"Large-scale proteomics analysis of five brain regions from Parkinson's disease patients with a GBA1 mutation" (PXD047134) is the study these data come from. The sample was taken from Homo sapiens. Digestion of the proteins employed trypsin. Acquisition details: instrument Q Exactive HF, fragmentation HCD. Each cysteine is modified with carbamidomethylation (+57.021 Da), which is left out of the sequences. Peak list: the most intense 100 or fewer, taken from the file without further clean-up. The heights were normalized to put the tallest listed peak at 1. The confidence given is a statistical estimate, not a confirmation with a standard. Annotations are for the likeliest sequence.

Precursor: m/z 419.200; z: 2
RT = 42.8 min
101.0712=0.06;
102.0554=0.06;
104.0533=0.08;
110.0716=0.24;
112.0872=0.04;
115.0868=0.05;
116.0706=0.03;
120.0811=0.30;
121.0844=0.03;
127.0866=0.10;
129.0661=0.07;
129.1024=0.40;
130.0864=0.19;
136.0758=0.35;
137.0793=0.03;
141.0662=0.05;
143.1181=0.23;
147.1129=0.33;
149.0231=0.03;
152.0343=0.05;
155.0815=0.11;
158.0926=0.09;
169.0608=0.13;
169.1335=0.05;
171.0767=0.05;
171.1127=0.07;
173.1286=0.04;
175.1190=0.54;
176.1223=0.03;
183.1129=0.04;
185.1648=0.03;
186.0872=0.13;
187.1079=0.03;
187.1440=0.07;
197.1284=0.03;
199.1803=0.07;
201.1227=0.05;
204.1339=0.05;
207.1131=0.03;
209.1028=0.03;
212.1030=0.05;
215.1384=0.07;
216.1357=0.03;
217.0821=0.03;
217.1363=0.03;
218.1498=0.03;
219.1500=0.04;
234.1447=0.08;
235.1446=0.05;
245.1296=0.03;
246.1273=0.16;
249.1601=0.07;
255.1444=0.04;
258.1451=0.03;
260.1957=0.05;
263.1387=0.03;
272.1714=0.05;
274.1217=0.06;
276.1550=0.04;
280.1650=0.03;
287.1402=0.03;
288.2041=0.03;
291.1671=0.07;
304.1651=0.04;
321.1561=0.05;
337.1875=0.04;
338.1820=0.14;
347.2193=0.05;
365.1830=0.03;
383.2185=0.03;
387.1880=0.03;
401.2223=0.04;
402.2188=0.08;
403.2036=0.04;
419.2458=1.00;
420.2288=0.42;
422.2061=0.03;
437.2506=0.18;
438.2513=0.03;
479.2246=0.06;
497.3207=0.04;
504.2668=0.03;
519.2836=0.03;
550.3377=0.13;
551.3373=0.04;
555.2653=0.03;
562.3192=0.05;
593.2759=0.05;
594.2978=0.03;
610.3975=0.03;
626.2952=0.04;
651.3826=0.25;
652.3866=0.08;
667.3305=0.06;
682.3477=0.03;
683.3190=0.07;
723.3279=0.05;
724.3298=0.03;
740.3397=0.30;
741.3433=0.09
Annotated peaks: imm M = 104.0533, imm F = 120.0811, imm F 13C = 121.0844, a2 = 127.0866, y1-H2O = 129.1024, y1-NH3 = 130.0864, y1 = 147.1129, b2 = 155.0815, b3 = 212.1030, y2-H2O = 216.1357, y2 = 234.1447, y3 = 291.1671, y4 = 422.2061, y5 = 479.2246, y6 = 626.2952, y7 = 683.3190, y8 = 740.3397, y8 13C = 741.3433
Putative peptide: PGGFGMGSK [0.99]
Formula: C36H56N10O11S | Share of listed intensity explained: 25% | Bond coverage: 8 of 8 | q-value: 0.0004 | Protein's organism: Homo sapiens | Neutral mass: 836.385 Da | Order not fixed by the main ion series: none